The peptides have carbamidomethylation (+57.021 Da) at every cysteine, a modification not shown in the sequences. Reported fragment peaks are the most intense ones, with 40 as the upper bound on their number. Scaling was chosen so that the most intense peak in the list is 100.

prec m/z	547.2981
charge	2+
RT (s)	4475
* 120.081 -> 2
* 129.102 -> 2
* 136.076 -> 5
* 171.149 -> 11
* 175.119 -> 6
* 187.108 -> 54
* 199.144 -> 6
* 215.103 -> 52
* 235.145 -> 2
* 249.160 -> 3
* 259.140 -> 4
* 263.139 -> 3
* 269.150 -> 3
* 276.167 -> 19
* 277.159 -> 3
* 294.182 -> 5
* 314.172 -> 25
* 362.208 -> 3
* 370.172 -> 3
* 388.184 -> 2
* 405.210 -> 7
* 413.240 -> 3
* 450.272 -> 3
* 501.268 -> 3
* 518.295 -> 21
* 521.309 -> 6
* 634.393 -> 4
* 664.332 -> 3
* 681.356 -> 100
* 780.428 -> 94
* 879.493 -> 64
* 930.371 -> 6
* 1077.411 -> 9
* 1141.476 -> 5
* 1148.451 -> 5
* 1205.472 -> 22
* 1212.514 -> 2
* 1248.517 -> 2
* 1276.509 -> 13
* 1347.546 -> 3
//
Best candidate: DVVVYLETR
Confidence in the match: 99%
Modifications: none
Formula: C49H80N12O16
Precursor mass error: +0.1 ppm
Explained intensity: 83%
Bond coverage: 7 of 8
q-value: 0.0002
Protein match: MICOS complex subunit MIC60 (g.31309, A0A1B6GI26)
Observed mass: 1092.582 Da
Stretches of unproven order: D1-V2
Identified fragments:
y_1: 175.12
y_2: 276.17
y_3: 405.21
y_4: 518.30
y_5: 681.36
y_6: 780.43
y_7: 879.49
b_2: 215.10
b_3: 314.17
b_4: 413.24
y_2-NH3: 259.14
y_3-NH3: 388.18
y_4-NH3: 501.27
y_5-NH3: 664.33
a_2: 187.11
int(VV-CO): 171.15
int(VV): 199.14
int(VY-CO): 235.15
int(VY): 263.14
int(VVY): 362.21
imm Y: 136.08

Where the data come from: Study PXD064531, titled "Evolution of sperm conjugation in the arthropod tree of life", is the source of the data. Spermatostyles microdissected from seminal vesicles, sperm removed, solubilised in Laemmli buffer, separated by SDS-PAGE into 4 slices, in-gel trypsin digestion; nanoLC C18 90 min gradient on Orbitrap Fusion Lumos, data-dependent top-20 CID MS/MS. Sample conditions: organism: Cuerna striata; material: spermatostyles (pooled from several males); extract: SDS-PAGE gel slice, in-gel tryptic digest; fraction: gel slice 3. Digestion: trypsin. Recorded on Orbitrap Fusion Lumos.